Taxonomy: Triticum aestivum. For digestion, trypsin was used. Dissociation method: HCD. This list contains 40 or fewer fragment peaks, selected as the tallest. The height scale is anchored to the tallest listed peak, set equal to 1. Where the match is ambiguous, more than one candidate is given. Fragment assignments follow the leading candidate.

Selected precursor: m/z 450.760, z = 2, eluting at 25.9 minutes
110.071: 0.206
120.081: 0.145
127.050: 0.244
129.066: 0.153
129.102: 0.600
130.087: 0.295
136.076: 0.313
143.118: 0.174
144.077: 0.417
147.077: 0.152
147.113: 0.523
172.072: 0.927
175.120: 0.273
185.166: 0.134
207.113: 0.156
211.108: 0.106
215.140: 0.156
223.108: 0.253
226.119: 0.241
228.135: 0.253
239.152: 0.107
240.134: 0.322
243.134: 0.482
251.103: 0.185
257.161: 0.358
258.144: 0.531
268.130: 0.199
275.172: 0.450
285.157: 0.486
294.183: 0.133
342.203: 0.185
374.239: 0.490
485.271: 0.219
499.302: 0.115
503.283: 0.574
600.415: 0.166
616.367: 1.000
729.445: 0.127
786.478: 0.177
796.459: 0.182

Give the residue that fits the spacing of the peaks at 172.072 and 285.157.
The gap comes to 113.085. The residue that fits is leucine or isoleucine (L/I), residue mass 113.084.

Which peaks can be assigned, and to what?
- 129.102: y1-18
- 130.087: y1-17
- 144.077: a2
- 147.113: y1
- 172.072: b2
- 215.140: int LE-28
- 228.135: int VQ
- 243.134: int LE
- 257.161: a3
- 258.144: y2-17
- 268.130: b3-17
- 275.172: y2
- 285.157: b3
- 342.203: int LEV
- 374.239: y3
- 485.271: y4-18
- 503.283: y4
- 616.367: y5
- 729.445: y6
- 786.478: y7

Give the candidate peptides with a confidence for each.
NGLLEVQK (near certain, 99%)

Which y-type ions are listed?
y1, y2, y3, y4, y5, y6 and y7.